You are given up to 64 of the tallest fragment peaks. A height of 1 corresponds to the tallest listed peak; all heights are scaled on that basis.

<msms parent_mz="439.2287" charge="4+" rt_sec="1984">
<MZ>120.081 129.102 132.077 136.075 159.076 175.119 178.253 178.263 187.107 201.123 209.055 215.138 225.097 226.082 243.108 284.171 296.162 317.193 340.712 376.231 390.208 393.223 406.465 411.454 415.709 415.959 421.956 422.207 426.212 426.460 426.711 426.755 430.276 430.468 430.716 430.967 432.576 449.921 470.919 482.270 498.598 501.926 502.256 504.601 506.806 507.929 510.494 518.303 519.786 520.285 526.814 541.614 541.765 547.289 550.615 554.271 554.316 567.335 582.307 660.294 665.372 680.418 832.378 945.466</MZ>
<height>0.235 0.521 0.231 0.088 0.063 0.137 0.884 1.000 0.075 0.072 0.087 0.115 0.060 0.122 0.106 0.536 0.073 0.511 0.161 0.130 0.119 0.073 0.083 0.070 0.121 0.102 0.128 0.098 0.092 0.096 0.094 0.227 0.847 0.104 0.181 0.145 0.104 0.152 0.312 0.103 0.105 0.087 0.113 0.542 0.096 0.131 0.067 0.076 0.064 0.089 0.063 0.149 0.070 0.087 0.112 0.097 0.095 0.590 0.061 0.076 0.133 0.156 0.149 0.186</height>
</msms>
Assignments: 175.119 -> y1, 317.193 -> y3, 430.276 -> y4, 567.335 -> y5, 284.171 -> y5(2+), 680.418 -> y6, 340.712 -> y6(2+), 376.231 -> y7(2+), 426.755 -> y8(2+), 519.786 -> y10(2+), 432.576 -> y12(3+), 470.919 -> y13(3+), 504.601 -> y14(3+), 547.289 -> y15(3+), 243.108 -> b2, 482.270 -> y9-H2O(2+), 225.097 -> b2-H2O, 226.082 -> b2-NH3, 159.076 -> int TG, 393.223 -> int HLAA
Suggested sequence: NQTDRTGETALHLAAR (0.99)
Molecular formula: C71H120N26O26 | Precursor mass error: -0.6 ppm | Bonds covered: 12 of 15 | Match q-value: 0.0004 | Protein: Neurogenic locus notch homolog protein 1 (NOTCH1, P46531) | Residues: 1922-1937 | Taxon: Homo sapiens | Neutral mass: 1752.886 Da

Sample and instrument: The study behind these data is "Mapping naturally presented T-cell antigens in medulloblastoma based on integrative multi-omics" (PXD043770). Species sampled: Homo sapiens. Sample conditions: material: brain tumor tissue; clinical group: medulloblastoma; extract: HLA class II immunoprecipitation (Tü39 and L243). Measurement was carried out with no protease digestion. Instrument used: Orbitrap Fusion Lumos. Fragmentation used: HCD.